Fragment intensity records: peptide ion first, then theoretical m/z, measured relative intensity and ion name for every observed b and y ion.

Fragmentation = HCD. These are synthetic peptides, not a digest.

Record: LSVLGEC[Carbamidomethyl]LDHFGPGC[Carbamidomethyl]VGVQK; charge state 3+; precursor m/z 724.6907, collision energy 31
147.113 / 6.9 = y1+
201.123 / 30.2 = b2+
275.171 / 12.6 = y2+
300.192 / 19.7 = b3+
374.240 / 2.7 = y3+
413.276 / 3.6 = b4+
422.721 / 3.3 = y8++
431.261 / 13.9 = y4+
451.232 / 1.6 = y9++
530.330 / 4.3 = y5+
593.295 / 5.5 = y11++
650.809 / 2.6 = y12++
690.360 / 1.8 = y6+
707.351 / 5.5 = y13++
747.382 / 2.7 = y7+
787.366 / 15.1 = y14++
844.435 / 11.9 = y8+
851.887 / 9.5 = y15++
871.405 / 4.8 = b16++
880.398 / 100.0 = y16++
901.456 / 21.6 = y9+
936.940 / 58.8 = y17++
986.474 / 18.7 = y18++
987.482 / 11.8 = b9+
1029.990 / 22.7 = y19++
1048.524 / 9.8 = y10+
1185.583 / 4.6 = y11+
1300.610 / 3.7 = y12+

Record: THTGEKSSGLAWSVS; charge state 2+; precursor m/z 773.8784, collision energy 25
205.118 / 14.1 = y2+
239.114 / 77.9 = b2+
292.150 / 7.0 = y3+
340.162 / 16.4 = b3+
478.230 / 18.8 = y4+
499.749 / 5.1 = b10++
526.226 / 7.9 = b5+
535.267 / 25.7 = b11++
549.267 / 3.9 = y5+
575.791 / 2.6 = y11++
628.307 / 60.4 = b12++
654.321 / 16.0 = b6+
671.823 / 100.0 = b13++
721.357 / 42.5 = b14++
723.355 / 8.7 = y14++
741.353 / 4.6 = b7+
828.385 / 5.4 = b8+
885.406 / 3.5 = b9+
998.490 / 20.6 = b10+
1069.527 / 60.2 = b11+
1207.595 / 12.8 = y12+
1255.607 / 33.7 = b12+
1308.643 / 25.4 = y13+
1342.639 / 9.7 = b13+

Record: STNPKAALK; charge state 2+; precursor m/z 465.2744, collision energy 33
147.113 / 70.6 = y1+
189.087 / 25.6 = b2+
260.197 / 10.5 = y2+
303.130 / 3.0 = b3+
314.213 / 23.0 = y6++
331.234 / 11.7 = y3+
371.235 / 22.4 = y7++
402.271 / 21.9 = y4+
421.758 / 6.0 = y8++
530.366 / 11.8 = y5+
599.315 / 8.5 = b6+
627.419 / 100.0 = y6+
670.352 / 28.4 = b7+
741.462 / 29.6 = y7+
783.436 / 9.8 = b8+

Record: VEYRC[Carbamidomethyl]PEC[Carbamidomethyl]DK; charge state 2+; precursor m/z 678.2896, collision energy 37
147.113 / 88.0 = y1+
229.118 / 73.9 = b2+
262.140 / 79.1 = y2+
354.660 / 9.2 = b5++
404.652 / 5.2 = y6++
422.170 / 83.4 = y3+
482.702 / 6.0 = y7++
548.283 / 61.8 = b4+
551.213 / 10.5 = y4+
564.234 / 79.3 = y8++
628.755 / 28.7 = y9++
648.266 / 44.6 = y5+
708.313 / 41.1 = b5+
808.296 / 29.1 = y6+
934.409 / 100.0 = b7+
964.398 / 17.4 = y7+
1094.439 / 14.7 = b8+
1127.461 / 52.7 = y8+
1209.466 / 57.8 = b9+
1256.503 / 24.5 = y9+

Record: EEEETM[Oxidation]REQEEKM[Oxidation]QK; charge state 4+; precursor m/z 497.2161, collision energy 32
147.113 / 18.7 = y1+
259.092 / 28.3 = b2+
275.171 / 5.9 = y2+
275.655 / 7.8 = y4++
340.176 / 20.3 = y5++
404.697 / 2.4 = y6++
407.868 / 9.5 = y9+++
422.207 / 17.7 = y3+
456.880 / 26.0 = y10+++
468.726 / 8.7 = y7++
490.562 / 100.0 = y11+++
533.248 / 6.3 = y8++
533.576 / 50.2 = y12+++
550.302 / 9.7 = y4+
576.591 / 40.3 = y13+++
611.298 / 13.8 = y9++
679.344 / 17.9 = y5+
684.816 / 13.5 = y10++
735.340 / 29.5 = y11++
799.861 / 6.4 = y12++
808.387 / 12.7 = y6+
921.362 / 2.1 = b7+

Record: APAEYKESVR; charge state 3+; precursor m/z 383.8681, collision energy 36
169.097 / 41.8 = b2+
175.119 / 48.9 = y1+
240.134 / 5.7 = b3+
274.187 / 8.0 = y2+
309.682 / 9.7 = y5++
361.219 / 55.2 = y3+
391.214 / 14.8 = y6++
490.262 / 100.0 = y4+
491.254 / 30.8 = y8++
618.357 / 60.2 = y5+
781.420 / 49.0 = y6+
910.463 / 20.6 = y7+
981.500 / 20.0 = y8+

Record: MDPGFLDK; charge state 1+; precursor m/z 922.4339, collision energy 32
147.113 / 0.9 = y1+
247.075 / 0.2 = b2+
262.140 / 2.7 = y2+
344.127 / 0.2 = b3+
375.224 / 6.7 = y3+
401.149 / 1.1 = b4+
522.292 / 3.3 = y4+
579.314 / 2.1 = y5+
661.301 / 5.3 = b6+
676.366 / 100.0 = y6+
776.328 / 1.7 = b7+
791.393 / 1.2 = y7+

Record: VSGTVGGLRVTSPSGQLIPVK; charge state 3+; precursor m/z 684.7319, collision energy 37
147.113 / 33.1 = y1+
187.108 / 17.2 = b2+
244.129 / 4.3 = b3+
246.181 / 12.3 = y2+
343.234 / 100.0 = y3+
345.177 / 7.6 = b4+
456.318 / 10.0 = y4+
469.787 / 4.7 = y9++
671.372 / 4.7 = b8+
804.975 / 14.0 = y16++
827.473 / 6.4 = b9+
841.514 / 4.6 = y8+
854.509 / 4.6 = y17++
933.544 / 4.7 = y19++
977.060 / 5.0 = y20++

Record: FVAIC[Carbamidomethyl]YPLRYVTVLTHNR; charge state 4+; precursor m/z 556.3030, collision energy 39
175.119 / 16.8 = y1+
247.144 / 18.7 = b2+
247.145 / 18.7 = y6+++
289.162 / 5.4 = y2+
318.181 / 5.6 = b3+
426.221 / 4.7 = y3+
527.268 / 14.2 = y4+
629.854 / 3.0 = y10++
640.353 / 18.1 = y5+
683.364 / 9.1 = b17+++
734.923 / 50.2 = y12++
739.421 / 7.7 = y6+
816.454 / 28.3 = y13++
840.469 / 11.4 = y7+
896.470 / 100.0 = y14++
939.537 / 4.7 = y8+
953.012 / 2.8 = y15++
1102.600 / 4.7 = y9+

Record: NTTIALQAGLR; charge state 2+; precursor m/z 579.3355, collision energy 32
175.119 / 6.6 = y1+
216.098 / 46.2 = b2+
272.664 / 0.4 = y5++
288.203 / 2.0 = y2+
317.146 / 6.7 = b3+
329.206 / 1.1 = y6++
345.224 / 8.7 = y3+
364.724 / 0.6 = y7++
416.262 / 15.0 = y4+
421.266 / 1.0 = y8++
430.230 / 2.0 = b4+
471.790 / 0.3 = y9++
501.267 / 2.1 = b5+
544.320 / 26.6 = y5+
614.351 / 0.3 = b6+
657.404 / 38.8 = y6+
728.441 / 100.0 = y7+
813.446 / 0.3 = b8+
841.525 / 45.4 = y8+
942.573 / 43.6 = y9+
1043.621 / 0.7 = y10+

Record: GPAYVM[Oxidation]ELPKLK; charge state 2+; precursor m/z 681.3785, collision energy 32
147.113 / 20.3 = y1+
155.081 / 58.1 = b2+
226.119 / 82.6 = b3+
260.197 / 25.5 = y2+
388.292 / 6.7 = y3+
389.182 / 23.8 = b4+
437.757 / 4.9 = y7++
485.345 / 100.0 = y4+
487.291 / 4.8 = y8++
488.250 / 15.7 = b5+
551.784 / 1.3 = b10++
568.823 / 14.0 = y9++
598.429 / 19.4 = y5+
604.341 / 4.2 = y10++
608.326 / 2.1 = b11++
635.286 / 3.6 = b6+
652.868 / 11.5 = y11++
727.471 / 19.7 = y6+
764.328 / 4.7 = b7+
874.507 / 53.8 = y7+
877.412 / 13.4 = b8+
973.575 / 48.1 = y8+
1102.560 / 0.9 = b10+
1136.638 / 22.7 = y9+
1207.676 / 16.4 = y10+
1215.644 / 3.0 = b11+